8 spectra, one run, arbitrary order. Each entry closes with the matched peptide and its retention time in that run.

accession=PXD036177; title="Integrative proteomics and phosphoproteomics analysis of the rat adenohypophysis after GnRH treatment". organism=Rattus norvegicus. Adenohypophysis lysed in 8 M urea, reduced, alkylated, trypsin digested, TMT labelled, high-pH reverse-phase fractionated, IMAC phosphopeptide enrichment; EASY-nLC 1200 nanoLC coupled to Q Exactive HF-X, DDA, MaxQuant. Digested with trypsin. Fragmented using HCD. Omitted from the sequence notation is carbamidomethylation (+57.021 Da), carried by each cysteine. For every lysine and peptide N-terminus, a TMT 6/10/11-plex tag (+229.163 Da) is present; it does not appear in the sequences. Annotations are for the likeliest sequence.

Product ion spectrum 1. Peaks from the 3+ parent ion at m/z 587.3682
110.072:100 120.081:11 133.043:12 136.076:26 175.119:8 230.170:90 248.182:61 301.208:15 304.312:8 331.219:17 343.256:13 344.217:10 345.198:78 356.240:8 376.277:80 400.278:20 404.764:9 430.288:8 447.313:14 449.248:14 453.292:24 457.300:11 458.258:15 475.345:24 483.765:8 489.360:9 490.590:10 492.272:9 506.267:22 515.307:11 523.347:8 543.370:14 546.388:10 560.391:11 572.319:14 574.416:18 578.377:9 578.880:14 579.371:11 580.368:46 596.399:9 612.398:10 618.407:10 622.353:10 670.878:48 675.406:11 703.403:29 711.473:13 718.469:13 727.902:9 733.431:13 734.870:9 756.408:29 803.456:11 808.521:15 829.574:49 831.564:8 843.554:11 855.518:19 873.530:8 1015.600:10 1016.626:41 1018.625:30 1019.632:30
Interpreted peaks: imm. H (110.072), whole tag (230.170), b1 (301.208), y4²⁺ (356.240), y1 (376.277), b2 (400.278), y5²⁺ (404.764), y6²⁺ (453.292), y2 (475.345), y3 (574.416), b4 (596.399), y4 (711.473), y5 (808.521), b7 (855.518)
Sequence: AVPVTGTPPHVVK (confidence 99%)
Eluted at 31.5 min

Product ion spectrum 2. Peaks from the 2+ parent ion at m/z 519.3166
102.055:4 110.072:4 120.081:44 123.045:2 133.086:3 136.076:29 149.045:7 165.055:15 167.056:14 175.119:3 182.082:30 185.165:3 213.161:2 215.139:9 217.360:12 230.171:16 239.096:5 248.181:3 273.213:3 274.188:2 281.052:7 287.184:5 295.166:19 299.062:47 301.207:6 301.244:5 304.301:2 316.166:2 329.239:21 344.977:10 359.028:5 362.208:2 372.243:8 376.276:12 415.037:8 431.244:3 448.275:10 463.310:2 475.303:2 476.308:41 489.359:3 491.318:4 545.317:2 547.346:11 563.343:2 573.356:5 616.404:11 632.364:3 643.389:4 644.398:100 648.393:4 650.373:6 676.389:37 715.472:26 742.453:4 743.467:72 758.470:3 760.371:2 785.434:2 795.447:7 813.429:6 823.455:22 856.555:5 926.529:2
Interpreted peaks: imm. F (120.081), imm. Y (136.076), y1 (182.082), int(VL-CO) (185.165), int(VL) (213.161), whole tag (230.171), y2 (295.166), a1 (301.244), int(FPA) (316.166), b1 (329.239), b2 (476.308), b3 (573.356), a4 (616.404), b4 (644.398), a5 (715.472), b5 (743.467), b6 (856.555)
Sequence: VFPAVLY (confidence 98%)
Eluted at 53.5 min

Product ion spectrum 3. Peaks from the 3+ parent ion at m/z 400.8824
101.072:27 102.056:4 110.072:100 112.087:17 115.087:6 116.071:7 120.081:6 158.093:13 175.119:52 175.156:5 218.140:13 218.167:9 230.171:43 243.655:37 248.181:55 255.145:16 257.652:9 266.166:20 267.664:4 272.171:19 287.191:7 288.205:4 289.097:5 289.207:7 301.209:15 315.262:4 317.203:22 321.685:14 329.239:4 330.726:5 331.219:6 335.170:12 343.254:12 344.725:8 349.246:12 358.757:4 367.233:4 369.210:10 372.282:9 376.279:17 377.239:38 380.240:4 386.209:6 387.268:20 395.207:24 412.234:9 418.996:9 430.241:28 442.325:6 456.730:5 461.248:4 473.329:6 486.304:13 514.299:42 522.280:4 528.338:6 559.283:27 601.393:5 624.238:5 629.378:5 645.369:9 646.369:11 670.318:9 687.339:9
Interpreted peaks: imm. Q (101.072), imm. H (110.072), imm. R-NH3 (112.087), imm. F (120.081), y1-NH3 (158.093), y1 (175.119), whole tag (230.171), y2-NH3 (255.145), b2²⁺ (257.652), y2 (272.171), b3²⁺ (321.685), y6-H2O²⁺ (335.170), a1 (349.246), b1 (377.239), p-NH3³⁺ (395.207), y4-H2O (412.234), y4 (430.241), a2 (486.304), b2 (514.299), y5 (559.283), y6-NH3 (670.318), y6 (687.339)
Sequence: FHQQ[Deamidated]GTPR (confidence 99%)
Eluted at 11.3 min

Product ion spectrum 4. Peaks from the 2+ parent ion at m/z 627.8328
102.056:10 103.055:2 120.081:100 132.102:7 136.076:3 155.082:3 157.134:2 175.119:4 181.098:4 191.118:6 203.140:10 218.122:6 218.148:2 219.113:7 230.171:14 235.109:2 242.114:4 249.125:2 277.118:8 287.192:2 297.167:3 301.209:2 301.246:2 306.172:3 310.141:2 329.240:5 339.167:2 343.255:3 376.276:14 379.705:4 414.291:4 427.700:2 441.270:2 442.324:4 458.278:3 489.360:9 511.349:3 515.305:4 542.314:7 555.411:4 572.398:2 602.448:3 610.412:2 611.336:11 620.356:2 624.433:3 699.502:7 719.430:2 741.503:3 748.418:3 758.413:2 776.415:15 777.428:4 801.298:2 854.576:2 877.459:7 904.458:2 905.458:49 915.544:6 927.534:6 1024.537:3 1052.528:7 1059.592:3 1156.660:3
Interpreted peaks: imm. E (102.056), imm. F (120.081), y1 (132.102), int(PG) (155.082), int(FA-CO) (191.118), y2 (203.140), int(FA) (219.113), whole tag (230.171), int(SF) (235.109), int(FE-CO) (249.125), int(FE) (277.118), b1 (287.192), b3 (441.270), b4 (542.314), b5-H2O (611.336), a6 (748.418), b6 (776.415), a7 (877.459), b7 (905.458), a8 (1024.537), b8 (1052.528)
Sequence: GPGTSFEFAL (confidence 99%)
Eluted at 50.8 min

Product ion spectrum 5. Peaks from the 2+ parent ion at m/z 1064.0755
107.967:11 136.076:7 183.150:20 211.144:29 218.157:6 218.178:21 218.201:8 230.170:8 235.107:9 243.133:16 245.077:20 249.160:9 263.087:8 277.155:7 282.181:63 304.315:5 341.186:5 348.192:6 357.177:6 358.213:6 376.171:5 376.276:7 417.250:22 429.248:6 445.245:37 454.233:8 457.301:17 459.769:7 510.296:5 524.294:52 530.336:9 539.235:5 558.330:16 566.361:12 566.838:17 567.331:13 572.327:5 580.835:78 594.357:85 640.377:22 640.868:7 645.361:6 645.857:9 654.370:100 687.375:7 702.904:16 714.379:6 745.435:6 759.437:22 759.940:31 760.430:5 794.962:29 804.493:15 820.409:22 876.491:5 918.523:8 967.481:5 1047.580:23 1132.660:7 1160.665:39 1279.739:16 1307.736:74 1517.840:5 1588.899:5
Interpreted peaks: imm. Y (136.076), int(PL-CO) (183.150), int(PL) (211.144), whole tag (230.170), int(AY) (235.107), int(EL) (243.133), y2-H2O (245.077), int(YI-CO) (249.160), y2 (263.087), int(YI) (277.155), int(PLA) (282.181), int(LAY) (348.192), int(LNE) (357.177), int(LFP) (358.213), y3 (376.171), int(FPLA) (429.248), int(PLAY) (445.245), int(PLNE) (454.233), b2 (457.301), y4 (539.235), int(PLAYI) (558.330), a3 (566.361), b8-NH3²⁺ (572.327), b8²⁺ (580.835), b3 (594.357), b9-H2O²⁺ (645.361), b9-NH3²⁺ (645.857), b9²⁺ (654.370), int(PLAYIE) (687.375), b10²⁺ (702.904), int(PLNELF) (714.379), b11²⁺ (759.437), b11²⁺+i (759.940), b12²⁺ (794.962), b5 (804.493), y7 (820.409), b13²⁺ (876.491), b6 (918.523), y8 (967.481), b7 (1047.580), b8 (1160.665), a9 (1279.739), b9 (1307.736), b12 (1588.899)
Sequence: NLHPLNELFPLAYIED (confidence 99%)
Eluted at 55.3 min

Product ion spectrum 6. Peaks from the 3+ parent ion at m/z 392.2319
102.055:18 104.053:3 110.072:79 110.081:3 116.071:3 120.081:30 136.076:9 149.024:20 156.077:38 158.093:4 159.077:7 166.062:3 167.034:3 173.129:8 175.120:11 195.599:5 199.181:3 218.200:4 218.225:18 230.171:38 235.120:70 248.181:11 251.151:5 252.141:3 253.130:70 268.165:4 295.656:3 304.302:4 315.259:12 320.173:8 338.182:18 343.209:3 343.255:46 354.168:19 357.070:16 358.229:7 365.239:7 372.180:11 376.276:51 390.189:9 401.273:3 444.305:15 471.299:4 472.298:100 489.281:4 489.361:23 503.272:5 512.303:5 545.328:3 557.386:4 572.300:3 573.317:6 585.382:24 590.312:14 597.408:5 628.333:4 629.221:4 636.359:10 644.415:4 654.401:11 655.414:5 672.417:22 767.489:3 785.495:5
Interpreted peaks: imm. E (102.055), imm. H (110.072), y1 (156.077), y3²⁺ (195.599), whole tag (230.171), y2-H2O (235.120), int(LH) (251.151), y4²⁺ (252.141), y2 (253.130), y5²⁺ (295.656), a1 (315.259), int(SLH-H2O) (320.173), int(SLH) (338.182), b1 (343.255), y3-H2O (372.180), y3 (390.189), a2 (444.305), b2 (472.298), y4 (503.272), a3 (557.386), y5-H2O (572.300), b3 (585.382), y5 (590.312), b4-H2O (654.401), b4 (672.417), b5-H2O (767.489), b5 (785.495)
Sequence: LELSLHPH (confidence 99%)
Eluted at 34.1 min

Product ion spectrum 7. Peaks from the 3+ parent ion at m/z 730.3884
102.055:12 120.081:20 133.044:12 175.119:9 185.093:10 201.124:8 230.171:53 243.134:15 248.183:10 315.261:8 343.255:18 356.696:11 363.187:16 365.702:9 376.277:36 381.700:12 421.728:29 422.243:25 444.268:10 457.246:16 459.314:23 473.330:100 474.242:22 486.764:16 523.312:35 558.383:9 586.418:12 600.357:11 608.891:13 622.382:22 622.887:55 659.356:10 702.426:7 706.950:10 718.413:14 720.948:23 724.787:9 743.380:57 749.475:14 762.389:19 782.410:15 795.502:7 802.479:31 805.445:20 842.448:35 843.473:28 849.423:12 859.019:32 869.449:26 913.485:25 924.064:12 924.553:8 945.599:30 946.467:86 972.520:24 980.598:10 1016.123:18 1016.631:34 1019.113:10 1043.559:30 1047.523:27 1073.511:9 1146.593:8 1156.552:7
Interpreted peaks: imm. E (102.055), imm. F (120.081), y1 (175.119), whole tag (230.171), y6²⁺ (381.700), b2 (444.268), b4 (659.356), y6 (762.389), b6 (843.473), y7 (849.423), y8 (946.467), b7 (972.520), b8 (1043.559), y9 (1047.523), y10 (1146.593)
Sequence: VN[Deamidated]QSALEAVTPSPSFQQR (confidence 95%)
Eluted at 42.3 min

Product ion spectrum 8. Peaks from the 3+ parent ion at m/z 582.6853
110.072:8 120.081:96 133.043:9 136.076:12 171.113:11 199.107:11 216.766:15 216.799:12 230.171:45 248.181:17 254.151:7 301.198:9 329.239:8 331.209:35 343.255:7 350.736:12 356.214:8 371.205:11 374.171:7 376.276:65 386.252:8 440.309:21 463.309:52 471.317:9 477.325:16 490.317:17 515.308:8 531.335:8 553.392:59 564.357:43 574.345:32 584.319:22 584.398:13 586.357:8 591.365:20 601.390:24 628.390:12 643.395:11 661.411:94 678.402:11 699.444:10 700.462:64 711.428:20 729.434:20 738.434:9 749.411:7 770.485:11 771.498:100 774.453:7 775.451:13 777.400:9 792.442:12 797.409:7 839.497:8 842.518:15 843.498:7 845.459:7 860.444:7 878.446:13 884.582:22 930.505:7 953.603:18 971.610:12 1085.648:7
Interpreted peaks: imm. F (120.081), int(PT-CO) (171.113), int(PT) (199.107), whole tag (230.171), y4²⁺ (331.209), y1 (376.276), b2 (440.309), y2 (463.309), b3 (553.392), y3 (564.357), y4-H2O (643.395), y4 (661.411), b4 (700.462), b5 (771.498), y5 (775.451), y6-NH3 (845.459), b6 (884.582), b7-H2O (953.603), b7 (971.610), b8 (1085.648)
Sequence: PIIFALSNPTSK (confidence 90%)
Eluted at 49.2 min